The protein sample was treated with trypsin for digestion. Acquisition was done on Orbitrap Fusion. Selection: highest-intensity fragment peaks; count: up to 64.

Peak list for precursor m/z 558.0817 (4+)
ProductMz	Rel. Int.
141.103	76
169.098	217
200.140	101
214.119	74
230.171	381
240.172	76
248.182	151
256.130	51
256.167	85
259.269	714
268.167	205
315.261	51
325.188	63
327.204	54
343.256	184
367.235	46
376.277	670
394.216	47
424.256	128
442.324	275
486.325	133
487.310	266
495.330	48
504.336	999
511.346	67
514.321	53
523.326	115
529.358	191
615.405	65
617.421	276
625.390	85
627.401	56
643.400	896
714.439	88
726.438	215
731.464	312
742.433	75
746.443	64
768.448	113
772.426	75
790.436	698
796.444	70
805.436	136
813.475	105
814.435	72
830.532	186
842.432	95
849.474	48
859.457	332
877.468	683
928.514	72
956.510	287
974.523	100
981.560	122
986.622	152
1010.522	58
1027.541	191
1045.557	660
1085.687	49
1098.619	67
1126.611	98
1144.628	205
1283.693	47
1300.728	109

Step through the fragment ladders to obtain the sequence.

Precursor m/z = 558.0817, charge = 4+, neutral mass = 2228.298 Da.

y ions in order from the C-terminus, measured from water plus a proton (19.018):
y1 376.277: +357.259 = K(+229.16)
y2 504.336: +128.059 = Q
y3 617.421: +113.085 = L/I
y4 731.464: +114.043 = N
y5 830.532: +99.068 = V
y(n) 986.622: +156.090 = a gap, perhaps R, or G + V
y(n) 1085.687: +99.065 = V
Difference between MH+ and the last y ion: 1143.62 = a gap, left open

Take a proton (1.007) as the start and read the b series from the N-terminus:
b1 343.256: +342.249 = L/I with the terminal +229.16
b2 442.324: +99.068 = V
b3 529.358: +87.034 = S
b4 643.400: +114.042 = N
b5 790.436: +147.036 = M(+15.99)
b6 877.468: +87.032 = S
b7 974.523: +97.055 = P
b8 1045.557: +71.034 = A
b9 1144.628: +99.071 = V
b(n) 1300.728: +156.100 = a gap, perhaps R, or G + V

Between the cleavages of b 1300.728 and y 986.622, by the precursor mass: 57.04 = G
Between the cleavages of b 1300.728 and y 830.532, by the precursor mass: 99.05 = V

matched_peptide = (+229.16)-IVSNM(+15.99)SPAVVGVVNIQK(+229.16); calculated_mass = 2228.297 Da. These steps cannot tell L from I.

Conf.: 99%
Ion assignments: 141.103 -> int PA-28, 169.098 -> int PA, 214.119 -> int VN, 230.171 -> whole tag, 256.130 -> int SPA, 256.167 -> int VVG, 268.167 -> int PAV, 315.261 -> a1, 327.204 -> int VNI, 343.256 -> b1, 367.235 -> int PAVV, 376.277 -> y1, 424.256 -> int PAVVG, 442.324 -> b2, 486.325 -> y2-18, 487.310 -> y2-17, 504.336 -> y2, 511.346 -> b3-18, 523.326 -> int PAVVGV, 529.358 -> b3, 615.405 -> a4, 617.421 -> y3, 625.390 -> b4-18, 643.400 -> b4, 714.439 -> y4-17, 726.438 -> b5-64, 731.464 -> y4, 772.426 -> b5-18, 790.436 -> b5, 813.475 -> b6-64, 830.532 -> y5, 849.474 -> a6, 859.457 -> b6-18, 877.468 -> b6, 956.510 -> b7-18, 974.523 -> b7, 981.560 -> b8-64, 986.622 -> y7, 1027.541 -> b8-18, 1045.557 -> b8, 1085.687 -> y8, 1126.611 -> b9-18, 1144.628 -> b9, 1283.693 -> b11-17, 1300.728 -> b11